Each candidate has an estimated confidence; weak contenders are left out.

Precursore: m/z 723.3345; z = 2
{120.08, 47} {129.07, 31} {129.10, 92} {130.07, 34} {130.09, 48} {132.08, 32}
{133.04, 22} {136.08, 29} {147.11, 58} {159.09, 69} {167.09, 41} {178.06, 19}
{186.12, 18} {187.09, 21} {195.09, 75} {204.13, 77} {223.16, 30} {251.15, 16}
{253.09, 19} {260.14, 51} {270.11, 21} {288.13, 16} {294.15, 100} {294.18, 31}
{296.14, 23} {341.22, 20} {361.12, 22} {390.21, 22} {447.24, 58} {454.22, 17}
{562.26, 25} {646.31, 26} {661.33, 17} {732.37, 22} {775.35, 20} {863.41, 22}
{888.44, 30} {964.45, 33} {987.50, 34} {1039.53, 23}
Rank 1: TWGHTMAVDGWGK (prob. 99%)
PTMs: none | Elemental formula: C65H92N18O18S | Monoisotopic mass: 1444.6558 Da | Error: -0.9 ppm | Intensity explained: 46% | Cleavages seen: 10 of 12 | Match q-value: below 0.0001 | Organism: Proteus mirabilis | Measured neutral mass: 1444.654 Da | Order not shown by the fragments: T1-W2, G3-H4
Ion assignments:
- 129.10: y1-18
- 130.09: y1-17
- 147.11: y1
- 159.09: W immonium
- 186.12: y2-18
- 204.13: y2
- 260.14: a2
- 288.13: b2
- 296.14: int(GHT)
- 390.21: y3
- 447.24: y4
- 562.26: y5
- 661.33: y6
- 732.37: y7
- 863.41: y8
- 964.45: y9

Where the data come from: Species listed for the study: Candida albicans and Proteus mirabilis HI4320. Recorded for this sample: strain: HI4320; medium: KBM cell culture medium; treatment: none (unconditioned medium); time: 5 h. The protease used was trypsin. Which instrument? Q Exactive HF.